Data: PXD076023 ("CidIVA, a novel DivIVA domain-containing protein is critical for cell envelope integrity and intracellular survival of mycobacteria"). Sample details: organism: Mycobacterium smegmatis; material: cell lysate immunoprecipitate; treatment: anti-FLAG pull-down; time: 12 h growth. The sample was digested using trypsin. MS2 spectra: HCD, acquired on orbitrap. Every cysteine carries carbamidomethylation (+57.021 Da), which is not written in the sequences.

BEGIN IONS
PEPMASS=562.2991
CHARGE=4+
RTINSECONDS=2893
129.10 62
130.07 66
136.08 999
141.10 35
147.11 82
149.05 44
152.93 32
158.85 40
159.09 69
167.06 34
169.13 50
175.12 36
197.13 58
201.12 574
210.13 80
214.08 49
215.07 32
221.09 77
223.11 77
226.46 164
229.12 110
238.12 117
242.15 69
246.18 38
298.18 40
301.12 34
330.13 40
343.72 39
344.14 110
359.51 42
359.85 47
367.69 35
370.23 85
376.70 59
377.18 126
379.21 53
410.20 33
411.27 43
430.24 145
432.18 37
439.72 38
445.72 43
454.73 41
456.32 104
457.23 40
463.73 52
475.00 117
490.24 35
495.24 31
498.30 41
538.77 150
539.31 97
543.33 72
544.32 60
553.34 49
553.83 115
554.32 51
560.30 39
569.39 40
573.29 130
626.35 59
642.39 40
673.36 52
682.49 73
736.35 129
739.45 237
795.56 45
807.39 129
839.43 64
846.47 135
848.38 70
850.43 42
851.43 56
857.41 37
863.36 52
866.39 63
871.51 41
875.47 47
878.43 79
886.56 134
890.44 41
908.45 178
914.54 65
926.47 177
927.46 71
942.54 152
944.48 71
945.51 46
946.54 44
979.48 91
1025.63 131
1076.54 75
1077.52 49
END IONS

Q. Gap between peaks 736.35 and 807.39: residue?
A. A difference of 71.04 is observed; it matches alanine (A), residue mass 71.04.

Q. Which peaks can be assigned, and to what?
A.
175.12,y(1) +R
379.21,y(3) +FG
573.29,y(5) +GH
736.35,y(6) +Y
807.39,y(7) +A
878.43,y(8) +A
439.72,y(8)^2
979.48,y(9) +T
490.24,y(9)^2
1076.54,y(10) +P
538.77,y(10)^2
359.51,y(10)^3
673.36,y(18)^3
229.12,b(2) +DL
344.14,b(3) +D
457.23,b(4) +L
201.12,a(2)
498.30,int. DLLR
136.08,imm. Y
359.85,y(10)^3+i

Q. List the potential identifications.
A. DLDLLRPIYAPTAAYGHFGR
Probability correct: 99%

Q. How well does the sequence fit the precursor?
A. The calculated m/z equals 562.2984; accordingly, the error equals +1.3 ppm.